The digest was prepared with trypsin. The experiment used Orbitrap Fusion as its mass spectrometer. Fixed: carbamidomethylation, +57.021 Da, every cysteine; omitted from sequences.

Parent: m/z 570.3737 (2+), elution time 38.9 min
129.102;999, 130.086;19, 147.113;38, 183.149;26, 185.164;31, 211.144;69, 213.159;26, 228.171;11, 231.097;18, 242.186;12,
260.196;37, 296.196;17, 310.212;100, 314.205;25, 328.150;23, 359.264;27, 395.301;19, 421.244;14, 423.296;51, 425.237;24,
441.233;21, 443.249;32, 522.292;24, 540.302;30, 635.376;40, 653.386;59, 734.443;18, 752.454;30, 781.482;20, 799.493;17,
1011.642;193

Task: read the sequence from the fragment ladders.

Precursor m/z 570.3737, charge 2+, neutral mass 1138.733 Da.

The y series goes from the C-terminus, and its starting value is water plus a proton (19.018):
y1 147.113: +128.095 = K
y2 260.196: +113.083 = L/I
y3 359.264: +99.068 = V
y 799.493: +440.229 = a gap that this step does not resolve
y 1011.642: +212.149 = maybe L/I + V; order not shown
What is left from the last y ion to MH+: 128.10 = K

The b ions, taken from the N-terminus, build up from a proton (1.007):
b2 242.186: +241.179 = maybe K + L/I; order not shown
b 781.482: +539.296 = a gap that this step does not resolve
Interval from the last b ion to the full peptide (MH+ less H2O): 340.25 = a gap that this step does not resolve

Between the cleavages of b 242.186 and y 1011.642, by the precursor mass: 113.08 = L/I
Between the cleavages of b 242.186 and y 799.493, by the precursor mass: 99.07 = V

The steps fix KLV<gap 440.229>VLK, where a mass stands for residues that they leave open. Each L may be isoleucine.

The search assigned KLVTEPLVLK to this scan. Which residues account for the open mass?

TEPL weighs 440.227, for the gap of 440.229.
Its calculated mass is 1138.733 Da, and the precursor gives 1138.733.

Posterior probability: 0.99
Peak assignments:
129.102: y1-H2O
1011.642: y9
147.113: y1
260.196: y2
359.264: y3
781.482: b7
130.086: y1-NH3
799.493: y7
242.186: b2